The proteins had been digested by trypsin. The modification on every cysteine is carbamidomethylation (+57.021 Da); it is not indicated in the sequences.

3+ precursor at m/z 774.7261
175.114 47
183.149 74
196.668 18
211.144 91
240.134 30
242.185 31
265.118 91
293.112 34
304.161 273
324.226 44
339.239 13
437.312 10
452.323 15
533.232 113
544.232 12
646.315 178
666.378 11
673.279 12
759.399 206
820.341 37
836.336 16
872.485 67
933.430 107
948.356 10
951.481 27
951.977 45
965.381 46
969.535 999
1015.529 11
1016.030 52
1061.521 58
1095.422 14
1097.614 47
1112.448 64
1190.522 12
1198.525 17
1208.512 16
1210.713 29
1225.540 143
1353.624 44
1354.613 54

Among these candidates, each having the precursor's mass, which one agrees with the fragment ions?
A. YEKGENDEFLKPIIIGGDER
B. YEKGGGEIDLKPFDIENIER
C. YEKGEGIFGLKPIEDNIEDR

The answer is A. In terms of matched b and y ions, the counts are 15 for A, 4 for B and 4 for C.

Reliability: near certain, 99%
Annotated peaks:
internal-PI-CO	183.149
internal-PI	211.144
internal-LK	242.185
a2+	265.118
b2+	293.112
y2+	304.161
internal-PII	324.226
internal-LKP	339.239
internal-PIII	437.312
internal-LKPI	452.323
y5+	533.232
y6+	646.315
y7+	759.399
b7+	836.336
y8+	872.485
b8-NH3+	948.356
y17++	951.481
y17++ 13C	951.977
b8+	965.381
y9+	969.535
y18++	1015.529
b9-NH3+	1095.422
b9+	1112.448
b10-NH3+	1208.512
y11+	1210.713
b10+	1225.540
b11+	1353.624